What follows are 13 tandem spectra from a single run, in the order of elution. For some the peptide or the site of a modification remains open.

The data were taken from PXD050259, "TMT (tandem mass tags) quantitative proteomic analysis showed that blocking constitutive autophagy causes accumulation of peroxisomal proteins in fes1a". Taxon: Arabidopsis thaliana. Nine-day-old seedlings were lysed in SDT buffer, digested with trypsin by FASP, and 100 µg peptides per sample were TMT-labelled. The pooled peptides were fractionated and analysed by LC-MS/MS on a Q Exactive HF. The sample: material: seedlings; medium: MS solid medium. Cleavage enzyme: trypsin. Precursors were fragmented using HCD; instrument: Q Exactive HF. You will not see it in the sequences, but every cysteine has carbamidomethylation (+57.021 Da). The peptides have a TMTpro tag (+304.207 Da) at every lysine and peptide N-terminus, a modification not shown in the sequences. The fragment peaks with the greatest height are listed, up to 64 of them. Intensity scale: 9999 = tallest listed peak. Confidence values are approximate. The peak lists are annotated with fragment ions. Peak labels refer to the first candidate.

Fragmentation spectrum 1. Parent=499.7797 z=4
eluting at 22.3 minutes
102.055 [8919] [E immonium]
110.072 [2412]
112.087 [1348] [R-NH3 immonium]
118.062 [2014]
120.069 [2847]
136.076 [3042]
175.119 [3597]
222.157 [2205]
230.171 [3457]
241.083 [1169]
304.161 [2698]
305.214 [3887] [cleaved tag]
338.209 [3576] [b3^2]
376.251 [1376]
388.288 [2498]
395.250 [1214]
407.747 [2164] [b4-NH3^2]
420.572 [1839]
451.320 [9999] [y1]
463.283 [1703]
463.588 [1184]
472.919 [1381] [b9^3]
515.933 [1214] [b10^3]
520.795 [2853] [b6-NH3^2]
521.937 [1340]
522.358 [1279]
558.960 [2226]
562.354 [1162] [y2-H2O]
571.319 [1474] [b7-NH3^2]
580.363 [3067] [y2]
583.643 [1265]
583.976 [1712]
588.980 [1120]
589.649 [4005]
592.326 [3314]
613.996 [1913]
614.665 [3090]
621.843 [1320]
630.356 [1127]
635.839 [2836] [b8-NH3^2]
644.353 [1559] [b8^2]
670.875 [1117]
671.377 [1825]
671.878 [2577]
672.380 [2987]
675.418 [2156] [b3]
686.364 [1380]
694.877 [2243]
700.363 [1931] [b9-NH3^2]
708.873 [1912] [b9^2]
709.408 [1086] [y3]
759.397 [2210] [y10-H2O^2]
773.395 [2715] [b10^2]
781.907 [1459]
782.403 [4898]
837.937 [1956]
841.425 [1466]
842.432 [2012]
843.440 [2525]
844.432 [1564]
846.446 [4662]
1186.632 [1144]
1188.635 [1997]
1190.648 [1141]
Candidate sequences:
- RVDRPETEEEK (confidence 90%)
Cleavages seen: 4 of 10

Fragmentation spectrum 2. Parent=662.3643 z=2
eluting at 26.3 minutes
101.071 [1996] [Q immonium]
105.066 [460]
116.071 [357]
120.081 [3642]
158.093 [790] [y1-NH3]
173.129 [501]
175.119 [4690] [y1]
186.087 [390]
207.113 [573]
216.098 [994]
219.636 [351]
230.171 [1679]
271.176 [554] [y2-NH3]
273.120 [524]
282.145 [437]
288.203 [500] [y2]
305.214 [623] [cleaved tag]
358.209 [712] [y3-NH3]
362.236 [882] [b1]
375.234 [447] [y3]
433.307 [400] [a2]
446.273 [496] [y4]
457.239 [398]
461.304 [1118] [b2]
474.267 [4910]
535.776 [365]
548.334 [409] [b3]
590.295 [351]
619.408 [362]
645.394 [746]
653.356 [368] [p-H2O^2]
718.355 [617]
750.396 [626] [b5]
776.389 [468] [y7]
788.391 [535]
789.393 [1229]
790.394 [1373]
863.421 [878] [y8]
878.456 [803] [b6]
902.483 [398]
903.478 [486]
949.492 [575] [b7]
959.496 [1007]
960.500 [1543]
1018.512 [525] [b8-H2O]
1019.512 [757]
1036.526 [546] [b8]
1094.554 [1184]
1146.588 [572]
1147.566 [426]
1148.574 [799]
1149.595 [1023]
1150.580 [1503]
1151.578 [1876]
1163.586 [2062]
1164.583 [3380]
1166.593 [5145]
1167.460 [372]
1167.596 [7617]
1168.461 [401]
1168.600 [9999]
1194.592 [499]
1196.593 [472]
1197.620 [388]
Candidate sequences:
- GVSDSQASIR (confidence 99%)
Cleavages seen: 8 of 9

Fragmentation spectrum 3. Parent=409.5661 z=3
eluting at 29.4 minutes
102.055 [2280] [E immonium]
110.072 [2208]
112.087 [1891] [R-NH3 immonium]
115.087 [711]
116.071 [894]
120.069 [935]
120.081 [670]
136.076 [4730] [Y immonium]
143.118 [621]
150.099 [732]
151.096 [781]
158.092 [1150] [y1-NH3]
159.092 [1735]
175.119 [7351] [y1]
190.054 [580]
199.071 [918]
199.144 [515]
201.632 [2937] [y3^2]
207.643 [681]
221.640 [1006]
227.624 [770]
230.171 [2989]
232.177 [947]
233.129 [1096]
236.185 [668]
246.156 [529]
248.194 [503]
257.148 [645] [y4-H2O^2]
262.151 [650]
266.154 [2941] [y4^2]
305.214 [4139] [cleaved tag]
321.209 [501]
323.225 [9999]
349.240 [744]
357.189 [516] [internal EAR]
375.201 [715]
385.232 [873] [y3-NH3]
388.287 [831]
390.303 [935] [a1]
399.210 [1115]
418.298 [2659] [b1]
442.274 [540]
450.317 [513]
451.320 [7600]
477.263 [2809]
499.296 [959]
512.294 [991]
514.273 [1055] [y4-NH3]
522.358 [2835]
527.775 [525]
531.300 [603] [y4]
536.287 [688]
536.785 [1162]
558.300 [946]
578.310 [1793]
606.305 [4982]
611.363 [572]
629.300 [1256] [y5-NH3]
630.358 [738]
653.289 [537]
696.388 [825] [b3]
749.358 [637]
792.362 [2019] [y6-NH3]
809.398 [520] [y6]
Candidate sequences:
- LYDEARR (confidence 95%)
Cleavages seen: 4 of 6

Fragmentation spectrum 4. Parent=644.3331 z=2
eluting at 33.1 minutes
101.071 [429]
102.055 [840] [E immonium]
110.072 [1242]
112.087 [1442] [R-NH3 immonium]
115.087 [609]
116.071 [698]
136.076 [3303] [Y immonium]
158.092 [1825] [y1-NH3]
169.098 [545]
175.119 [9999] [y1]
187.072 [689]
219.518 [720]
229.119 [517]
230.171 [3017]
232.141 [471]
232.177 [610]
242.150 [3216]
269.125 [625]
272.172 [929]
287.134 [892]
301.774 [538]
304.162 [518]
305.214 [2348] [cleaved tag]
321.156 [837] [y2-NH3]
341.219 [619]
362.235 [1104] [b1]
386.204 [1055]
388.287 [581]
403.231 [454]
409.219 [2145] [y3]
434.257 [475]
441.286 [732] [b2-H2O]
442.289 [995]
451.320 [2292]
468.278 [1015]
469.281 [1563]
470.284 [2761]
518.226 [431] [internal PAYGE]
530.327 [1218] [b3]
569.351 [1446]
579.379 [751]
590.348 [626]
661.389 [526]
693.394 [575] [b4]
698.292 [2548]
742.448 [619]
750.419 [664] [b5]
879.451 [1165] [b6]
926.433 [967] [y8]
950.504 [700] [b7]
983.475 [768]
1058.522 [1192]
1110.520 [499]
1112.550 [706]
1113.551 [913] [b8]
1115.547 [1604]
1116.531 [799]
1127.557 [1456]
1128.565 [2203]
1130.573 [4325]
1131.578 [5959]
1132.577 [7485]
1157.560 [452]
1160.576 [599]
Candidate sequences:
- GPAYGEAYR (confidence 90%)
Cleavages seen: 7 of 8

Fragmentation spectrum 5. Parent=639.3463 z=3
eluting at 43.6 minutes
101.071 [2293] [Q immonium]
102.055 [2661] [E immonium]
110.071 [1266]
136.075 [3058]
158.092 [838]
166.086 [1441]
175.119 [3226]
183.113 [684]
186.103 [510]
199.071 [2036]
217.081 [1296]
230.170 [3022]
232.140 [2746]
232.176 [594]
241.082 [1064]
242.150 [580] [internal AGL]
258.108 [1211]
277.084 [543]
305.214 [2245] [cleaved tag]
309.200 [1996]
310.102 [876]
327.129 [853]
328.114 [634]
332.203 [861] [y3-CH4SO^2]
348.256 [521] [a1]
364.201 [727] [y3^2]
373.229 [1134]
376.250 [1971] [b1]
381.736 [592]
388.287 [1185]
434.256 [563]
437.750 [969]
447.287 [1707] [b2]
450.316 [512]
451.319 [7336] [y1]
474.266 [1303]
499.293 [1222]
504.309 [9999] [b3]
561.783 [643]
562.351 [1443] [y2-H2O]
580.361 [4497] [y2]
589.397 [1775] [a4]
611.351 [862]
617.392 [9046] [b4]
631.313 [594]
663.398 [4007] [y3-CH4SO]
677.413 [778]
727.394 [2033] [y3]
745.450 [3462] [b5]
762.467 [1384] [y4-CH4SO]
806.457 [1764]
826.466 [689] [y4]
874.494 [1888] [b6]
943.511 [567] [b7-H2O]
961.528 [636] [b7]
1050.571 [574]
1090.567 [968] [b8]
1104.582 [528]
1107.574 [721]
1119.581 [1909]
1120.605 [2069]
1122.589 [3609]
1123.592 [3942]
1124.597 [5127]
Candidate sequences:
- AAGLQESEVM(+15.99)EK (confidence 99%)
Cleavages seen: 11 of 11

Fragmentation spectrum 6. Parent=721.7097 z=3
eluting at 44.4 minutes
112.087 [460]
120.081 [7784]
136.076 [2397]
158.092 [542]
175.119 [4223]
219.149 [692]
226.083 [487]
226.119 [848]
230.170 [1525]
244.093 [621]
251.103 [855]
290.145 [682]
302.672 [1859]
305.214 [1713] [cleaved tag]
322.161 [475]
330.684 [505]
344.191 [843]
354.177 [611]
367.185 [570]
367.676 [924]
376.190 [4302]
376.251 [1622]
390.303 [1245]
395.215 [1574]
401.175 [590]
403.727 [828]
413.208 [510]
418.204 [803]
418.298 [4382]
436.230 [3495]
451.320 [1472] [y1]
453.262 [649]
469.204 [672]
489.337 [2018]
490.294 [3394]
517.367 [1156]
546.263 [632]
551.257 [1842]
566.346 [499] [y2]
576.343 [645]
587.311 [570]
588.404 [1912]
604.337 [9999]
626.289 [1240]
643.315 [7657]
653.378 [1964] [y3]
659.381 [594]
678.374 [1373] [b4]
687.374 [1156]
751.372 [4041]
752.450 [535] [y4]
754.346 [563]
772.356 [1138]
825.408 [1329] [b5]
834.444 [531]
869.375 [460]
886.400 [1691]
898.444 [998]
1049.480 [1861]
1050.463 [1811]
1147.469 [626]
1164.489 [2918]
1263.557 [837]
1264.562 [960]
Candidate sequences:
- NSTAM(+15.99)LEENTVSDK (confidence 90%)
Cleavages seen: 6 of 13

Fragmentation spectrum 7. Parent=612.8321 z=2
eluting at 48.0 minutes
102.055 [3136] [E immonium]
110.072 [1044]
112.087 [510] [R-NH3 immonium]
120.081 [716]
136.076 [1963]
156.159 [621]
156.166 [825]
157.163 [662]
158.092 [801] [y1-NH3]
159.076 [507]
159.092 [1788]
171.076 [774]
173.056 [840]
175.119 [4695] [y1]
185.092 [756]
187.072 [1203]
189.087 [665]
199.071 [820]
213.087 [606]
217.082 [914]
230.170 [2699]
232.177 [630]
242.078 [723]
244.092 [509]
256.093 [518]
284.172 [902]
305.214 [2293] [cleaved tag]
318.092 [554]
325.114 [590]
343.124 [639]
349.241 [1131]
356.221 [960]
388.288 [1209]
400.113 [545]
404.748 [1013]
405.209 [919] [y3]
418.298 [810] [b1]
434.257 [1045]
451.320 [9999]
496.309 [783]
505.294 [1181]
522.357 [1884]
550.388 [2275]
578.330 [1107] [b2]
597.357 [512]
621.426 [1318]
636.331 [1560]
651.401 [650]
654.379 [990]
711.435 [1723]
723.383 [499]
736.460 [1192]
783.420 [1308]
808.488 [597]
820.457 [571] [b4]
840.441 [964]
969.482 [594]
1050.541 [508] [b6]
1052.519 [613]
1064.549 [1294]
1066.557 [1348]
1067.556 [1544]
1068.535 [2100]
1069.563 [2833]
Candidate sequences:
- LCLETER (confidence 85%)
Cleavages seen: 4 of 6

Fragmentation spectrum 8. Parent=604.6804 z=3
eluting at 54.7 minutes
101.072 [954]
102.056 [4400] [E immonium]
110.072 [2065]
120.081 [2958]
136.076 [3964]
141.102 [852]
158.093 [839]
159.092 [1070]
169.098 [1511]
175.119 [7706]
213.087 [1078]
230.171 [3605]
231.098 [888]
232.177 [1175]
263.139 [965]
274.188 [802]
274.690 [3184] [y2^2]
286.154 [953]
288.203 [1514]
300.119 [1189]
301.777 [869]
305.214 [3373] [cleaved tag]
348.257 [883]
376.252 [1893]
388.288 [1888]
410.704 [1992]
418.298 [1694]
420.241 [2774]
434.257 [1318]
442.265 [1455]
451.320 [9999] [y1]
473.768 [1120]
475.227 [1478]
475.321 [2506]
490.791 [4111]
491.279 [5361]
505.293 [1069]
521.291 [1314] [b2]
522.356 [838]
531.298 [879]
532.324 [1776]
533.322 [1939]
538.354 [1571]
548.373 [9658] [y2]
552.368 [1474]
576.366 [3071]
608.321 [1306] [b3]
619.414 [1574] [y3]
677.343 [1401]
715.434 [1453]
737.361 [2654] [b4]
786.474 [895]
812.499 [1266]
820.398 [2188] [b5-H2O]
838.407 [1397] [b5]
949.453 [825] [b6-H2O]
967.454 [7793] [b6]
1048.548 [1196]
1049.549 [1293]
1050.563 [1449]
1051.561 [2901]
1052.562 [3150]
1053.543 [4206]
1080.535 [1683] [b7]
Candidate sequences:
- SESETEILAPK (confidence 99%)
Cleavages seen: 9 of 10

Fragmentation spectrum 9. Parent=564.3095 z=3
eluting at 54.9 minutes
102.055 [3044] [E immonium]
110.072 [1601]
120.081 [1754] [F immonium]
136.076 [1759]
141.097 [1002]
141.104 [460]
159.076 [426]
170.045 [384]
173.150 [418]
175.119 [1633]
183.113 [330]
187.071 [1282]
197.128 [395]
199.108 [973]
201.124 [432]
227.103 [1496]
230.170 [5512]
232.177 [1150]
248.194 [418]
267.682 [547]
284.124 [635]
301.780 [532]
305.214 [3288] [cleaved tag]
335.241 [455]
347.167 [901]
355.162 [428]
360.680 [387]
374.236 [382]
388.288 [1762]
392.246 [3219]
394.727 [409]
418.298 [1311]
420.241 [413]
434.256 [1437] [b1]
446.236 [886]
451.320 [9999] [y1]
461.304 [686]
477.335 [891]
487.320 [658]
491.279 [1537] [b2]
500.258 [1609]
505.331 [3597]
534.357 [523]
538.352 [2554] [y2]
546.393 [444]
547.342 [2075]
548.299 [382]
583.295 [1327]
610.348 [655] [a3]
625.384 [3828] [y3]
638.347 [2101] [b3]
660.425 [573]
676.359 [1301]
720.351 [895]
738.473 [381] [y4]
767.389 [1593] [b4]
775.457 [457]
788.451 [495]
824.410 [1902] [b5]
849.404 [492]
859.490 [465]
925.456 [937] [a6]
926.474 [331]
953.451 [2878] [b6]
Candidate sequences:
- EGFEGEISSK (confidence 99%)
Cleavages seen: 9 of 9

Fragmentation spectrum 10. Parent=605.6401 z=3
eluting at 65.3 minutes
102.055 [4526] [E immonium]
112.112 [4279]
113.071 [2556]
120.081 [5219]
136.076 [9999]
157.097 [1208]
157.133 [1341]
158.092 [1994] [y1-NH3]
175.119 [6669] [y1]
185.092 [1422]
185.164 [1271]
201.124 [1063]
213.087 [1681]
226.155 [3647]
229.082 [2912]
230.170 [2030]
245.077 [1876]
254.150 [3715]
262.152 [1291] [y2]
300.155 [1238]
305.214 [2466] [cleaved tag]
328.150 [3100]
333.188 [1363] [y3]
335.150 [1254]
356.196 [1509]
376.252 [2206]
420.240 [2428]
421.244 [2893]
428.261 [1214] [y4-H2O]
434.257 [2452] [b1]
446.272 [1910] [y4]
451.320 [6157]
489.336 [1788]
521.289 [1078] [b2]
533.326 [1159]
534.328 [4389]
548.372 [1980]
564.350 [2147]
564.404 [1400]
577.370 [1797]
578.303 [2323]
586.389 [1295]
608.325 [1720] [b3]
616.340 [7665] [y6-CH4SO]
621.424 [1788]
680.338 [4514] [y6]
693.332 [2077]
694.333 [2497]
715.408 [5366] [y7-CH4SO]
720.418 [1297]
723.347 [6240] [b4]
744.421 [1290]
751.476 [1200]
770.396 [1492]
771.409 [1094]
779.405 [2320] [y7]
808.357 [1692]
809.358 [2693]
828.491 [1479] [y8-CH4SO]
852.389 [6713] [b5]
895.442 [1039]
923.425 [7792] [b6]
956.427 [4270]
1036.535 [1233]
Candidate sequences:
- ESSDEALVSM(+15.99)LASR (confidence 99%)
Cleavages seen: 12 of 13

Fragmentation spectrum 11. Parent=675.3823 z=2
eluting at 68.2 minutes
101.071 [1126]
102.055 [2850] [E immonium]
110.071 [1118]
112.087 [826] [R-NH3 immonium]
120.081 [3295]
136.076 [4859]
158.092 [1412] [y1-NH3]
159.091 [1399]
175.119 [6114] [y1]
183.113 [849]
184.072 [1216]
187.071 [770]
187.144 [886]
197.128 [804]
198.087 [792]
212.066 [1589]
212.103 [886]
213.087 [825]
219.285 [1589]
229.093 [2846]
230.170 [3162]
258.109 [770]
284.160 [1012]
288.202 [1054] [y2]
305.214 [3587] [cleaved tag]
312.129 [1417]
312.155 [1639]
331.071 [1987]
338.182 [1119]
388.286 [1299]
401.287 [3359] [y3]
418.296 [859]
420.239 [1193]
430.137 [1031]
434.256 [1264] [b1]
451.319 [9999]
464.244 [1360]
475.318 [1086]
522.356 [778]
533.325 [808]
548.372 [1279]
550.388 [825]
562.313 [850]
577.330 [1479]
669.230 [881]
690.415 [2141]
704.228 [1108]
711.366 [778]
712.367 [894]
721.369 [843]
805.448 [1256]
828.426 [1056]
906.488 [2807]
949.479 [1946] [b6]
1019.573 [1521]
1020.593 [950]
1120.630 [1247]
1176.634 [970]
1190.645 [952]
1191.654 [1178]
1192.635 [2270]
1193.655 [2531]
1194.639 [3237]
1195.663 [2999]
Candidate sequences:
- ESLADELLR (confidence 50%)
- SEEALDILR (confidence 10%)

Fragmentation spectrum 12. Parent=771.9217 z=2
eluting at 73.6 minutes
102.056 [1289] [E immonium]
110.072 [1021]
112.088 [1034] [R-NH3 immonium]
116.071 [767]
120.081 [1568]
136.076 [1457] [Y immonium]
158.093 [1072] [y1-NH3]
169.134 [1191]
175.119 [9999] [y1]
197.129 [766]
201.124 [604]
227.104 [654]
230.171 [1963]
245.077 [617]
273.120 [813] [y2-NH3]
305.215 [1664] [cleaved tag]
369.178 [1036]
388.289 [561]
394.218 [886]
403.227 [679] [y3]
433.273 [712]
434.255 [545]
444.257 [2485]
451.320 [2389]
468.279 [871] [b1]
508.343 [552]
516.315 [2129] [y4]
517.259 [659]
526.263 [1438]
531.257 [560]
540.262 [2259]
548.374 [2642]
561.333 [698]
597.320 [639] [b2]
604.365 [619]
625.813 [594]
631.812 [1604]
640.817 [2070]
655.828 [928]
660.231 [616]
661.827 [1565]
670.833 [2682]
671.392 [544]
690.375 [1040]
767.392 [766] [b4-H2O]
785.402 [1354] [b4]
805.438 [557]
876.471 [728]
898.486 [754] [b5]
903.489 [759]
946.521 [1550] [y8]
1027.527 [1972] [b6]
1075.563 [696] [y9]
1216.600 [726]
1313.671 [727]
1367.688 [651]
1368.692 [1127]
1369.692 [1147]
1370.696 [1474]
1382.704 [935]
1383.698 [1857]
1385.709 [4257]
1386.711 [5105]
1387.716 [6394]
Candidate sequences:
- YETSLELLDR (confidence 99%)
Cleavages seen: 7 of 9

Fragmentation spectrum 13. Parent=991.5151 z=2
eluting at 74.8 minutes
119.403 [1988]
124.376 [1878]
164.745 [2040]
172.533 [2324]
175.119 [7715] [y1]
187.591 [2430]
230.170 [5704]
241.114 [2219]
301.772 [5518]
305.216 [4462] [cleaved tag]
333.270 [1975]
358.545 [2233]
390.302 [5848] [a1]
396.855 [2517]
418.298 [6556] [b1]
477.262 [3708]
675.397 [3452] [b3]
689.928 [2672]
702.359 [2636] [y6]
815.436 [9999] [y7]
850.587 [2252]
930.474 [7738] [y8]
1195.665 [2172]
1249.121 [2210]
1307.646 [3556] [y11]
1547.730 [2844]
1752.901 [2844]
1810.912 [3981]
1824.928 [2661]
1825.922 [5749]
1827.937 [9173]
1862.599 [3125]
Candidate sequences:
- LQEYVDDINGNIER (confidence 90%)
Cleavages seen: 6 of 13